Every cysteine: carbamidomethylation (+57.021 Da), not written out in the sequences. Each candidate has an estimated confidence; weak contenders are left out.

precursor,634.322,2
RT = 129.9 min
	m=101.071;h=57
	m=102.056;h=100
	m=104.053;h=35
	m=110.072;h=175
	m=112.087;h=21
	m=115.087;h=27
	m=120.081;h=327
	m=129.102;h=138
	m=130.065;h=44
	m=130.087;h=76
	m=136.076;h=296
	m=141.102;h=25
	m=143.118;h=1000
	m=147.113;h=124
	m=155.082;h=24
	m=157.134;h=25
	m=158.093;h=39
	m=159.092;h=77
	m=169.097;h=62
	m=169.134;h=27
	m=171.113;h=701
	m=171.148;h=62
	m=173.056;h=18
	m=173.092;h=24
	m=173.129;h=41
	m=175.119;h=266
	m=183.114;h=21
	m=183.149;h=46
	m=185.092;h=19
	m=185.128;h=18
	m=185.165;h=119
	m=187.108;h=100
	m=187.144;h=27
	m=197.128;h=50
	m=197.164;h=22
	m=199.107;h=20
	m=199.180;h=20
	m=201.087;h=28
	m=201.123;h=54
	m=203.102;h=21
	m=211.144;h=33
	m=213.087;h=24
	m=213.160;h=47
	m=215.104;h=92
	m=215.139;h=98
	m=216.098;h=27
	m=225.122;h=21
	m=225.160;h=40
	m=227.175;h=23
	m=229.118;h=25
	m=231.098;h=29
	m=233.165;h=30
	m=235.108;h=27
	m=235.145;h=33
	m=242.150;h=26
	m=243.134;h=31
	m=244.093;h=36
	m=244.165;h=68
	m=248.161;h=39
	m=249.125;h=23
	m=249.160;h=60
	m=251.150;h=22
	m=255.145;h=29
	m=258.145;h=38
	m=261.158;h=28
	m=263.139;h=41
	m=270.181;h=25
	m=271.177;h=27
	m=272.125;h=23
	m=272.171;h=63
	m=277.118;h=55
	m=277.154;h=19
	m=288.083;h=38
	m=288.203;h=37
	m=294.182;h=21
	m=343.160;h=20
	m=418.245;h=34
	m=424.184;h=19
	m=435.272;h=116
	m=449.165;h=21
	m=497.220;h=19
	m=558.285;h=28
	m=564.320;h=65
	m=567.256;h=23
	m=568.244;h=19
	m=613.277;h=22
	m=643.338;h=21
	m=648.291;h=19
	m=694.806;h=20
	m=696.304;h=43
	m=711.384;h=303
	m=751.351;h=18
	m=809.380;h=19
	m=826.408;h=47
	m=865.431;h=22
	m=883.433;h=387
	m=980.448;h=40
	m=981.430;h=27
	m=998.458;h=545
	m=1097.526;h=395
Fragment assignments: y1 +R = 175.119, y2 +L = 288.203, y3 +F = 435.272, y4 +E = 564.320, y5 +F = 711.384, y6 +D = 826.408, y7 +G = 883.433, y8 +D = 998.458, y9 +V = 1097.526, b2 +AV = 171.113, b3 +V = 270.181, y1-NH3 = 158.093, y2-NH3 = 271.177, y3-NH3 = 418.245, y6-NH3 = 809.380, y8-NH3 = 981.430, a2 = 143.118, int DG = 173.056, int VD-CO = 187.108, int VD = 215.104, int FL-CO = 233.165, int FE-CO = 249.125, int FL = 261.158, int VDG = 272.125, int FE = 277.118, int DGD = 288.083, int FEF = 424.184, int GDFE = 449.165, imm(E) = 102.056, imm(R-NH3) = 112.087, imm(F) = 120.081
Proposed peptide: AVVDGDFEFLR (99%)
Matched intensity: 62% | Backbone bonds with an ion: 9 of 10 | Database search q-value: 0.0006 | From protein: Serine/threonine-protein kinase cst-1 (cst-1, Q9NB31) | Residues: 440-450 | Stretches of unproven order: A1-V2

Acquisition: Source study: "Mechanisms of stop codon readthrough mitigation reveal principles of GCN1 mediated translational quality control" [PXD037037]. The study's record names Caenorhabditis elegans and Homo sapiens. Cleavage enzyme: trypsin. Fragmentation: HCD; instrument: Q Exactive HF.